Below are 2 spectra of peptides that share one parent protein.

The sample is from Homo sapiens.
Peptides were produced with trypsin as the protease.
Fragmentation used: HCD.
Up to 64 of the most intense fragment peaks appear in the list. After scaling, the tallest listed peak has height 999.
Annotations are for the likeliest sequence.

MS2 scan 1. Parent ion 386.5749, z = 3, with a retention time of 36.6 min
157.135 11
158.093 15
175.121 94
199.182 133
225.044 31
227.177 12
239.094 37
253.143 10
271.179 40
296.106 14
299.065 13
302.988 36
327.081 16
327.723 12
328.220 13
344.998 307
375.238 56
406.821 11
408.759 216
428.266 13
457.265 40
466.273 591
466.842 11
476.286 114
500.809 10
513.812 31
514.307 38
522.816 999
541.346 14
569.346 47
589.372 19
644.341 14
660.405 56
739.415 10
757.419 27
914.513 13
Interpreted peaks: y_1 +R at 175.121, y_3 +SL at 375.238, y_4 +T at 476.286, y_5 +I at 589.372, y_6 +A at 660.405, y_7++ +R at 408.759, y_8++ +D at 466.273, y_9++ +I at 522.816, b_2 +II at 227.177, b_5 +DRA at 569.346, y_1-NH3 at 158.093, y_2-NH3 at 271.179, y_8-NH3 at 914.513, y_8-H2O++ at 457.265, y_9-H2O++ at 513.812, y_9-NH3++ at 514.307, a_2 at 199.182, a_5 at 541.346
Candidates, best first:
1. IIDRAITSLR | confident, 99%

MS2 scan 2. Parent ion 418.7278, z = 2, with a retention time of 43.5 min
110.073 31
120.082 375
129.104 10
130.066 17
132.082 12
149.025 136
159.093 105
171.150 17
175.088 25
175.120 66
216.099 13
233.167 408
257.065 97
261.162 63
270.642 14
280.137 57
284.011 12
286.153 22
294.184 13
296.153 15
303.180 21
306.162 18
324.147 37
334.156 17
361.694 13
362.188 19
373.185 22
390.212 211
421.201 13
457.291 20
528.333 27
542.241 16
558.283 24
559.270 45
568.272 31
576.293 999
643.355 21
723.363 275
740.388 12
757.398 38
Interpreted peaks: y_1 +R at 175.120, y_2 +Q at 303.180, y_3 +S at 390.212, y_4 +W at 576.293, y_5 +F at 723.363, y_5++ at 362.188, b_2 +LF at 261.162, y_2-NH3 at 286.153, y_3-NH3 at 373.185, y_4-H2O at 558.283, y_4-NH3 at 559.270, y_4-NH3++ at 280.137, a_2 at 233.167, int. SQ at 216.099, int. FW-CO at 306.162, int. FW at 334.156, Imm-F at 120.082, Imm-W at 159.093
Candidates, best first:
1. LFWSQR | confident, 99%

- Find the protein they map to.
  Pre-mRNA-processing factor 6 (PRPF6, O94906).

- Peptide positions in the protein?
  IIDRAITSLR (486-495), LFWSQR (850-855).

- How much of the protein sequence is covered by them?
  16 of its 941 residues (2%).